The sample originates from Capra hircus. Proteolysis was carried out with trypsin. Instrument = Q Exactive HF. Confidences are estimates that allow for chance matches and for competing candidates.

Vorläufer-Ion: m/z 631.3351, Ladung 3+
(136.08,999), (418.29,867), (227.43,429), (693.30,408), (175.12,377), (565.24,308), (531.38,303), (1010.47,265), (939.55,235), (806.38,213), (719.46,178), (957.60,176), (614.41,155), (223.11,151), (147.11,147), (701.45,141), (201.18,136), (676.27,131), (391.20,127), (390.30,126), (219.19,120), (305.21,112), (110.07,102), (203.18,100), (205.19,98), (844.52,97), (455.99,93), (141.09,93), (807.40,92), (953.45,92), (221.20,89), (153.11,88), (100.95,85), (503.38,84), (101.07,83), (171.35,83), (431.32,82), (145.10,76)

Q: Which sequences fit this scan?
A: [iTRAQ8plex]-LLTSYGFIQC[Propionamide]SER
Confidence: probable, 90%

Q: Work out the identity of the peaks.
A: 101.07 imm(Q), 136.08 imm(Y), 175.12 y1, 305.21 whole tag, 390.30 a1, 391.20 y3, 418.29 b1, 503.38 a2, 531.38 b2, 565.24 y4, 614.41 b3-H2O, 676.27 y5-NH3, 693.30 y5, 701.45 b4-H2O, 719.46 b4, 806.38 y6, 939.55 b6, 953.45 y7, 1010.47 y8

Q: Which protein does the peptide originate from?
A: Cold shock domain-containing protein E1 (CSDE1, A0A452EZ54), residues 79 to 91 (other genes whose proteins hold it: 4).

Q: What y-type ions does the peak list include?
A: y1, y3, y4, y5, y6, y7 and y8.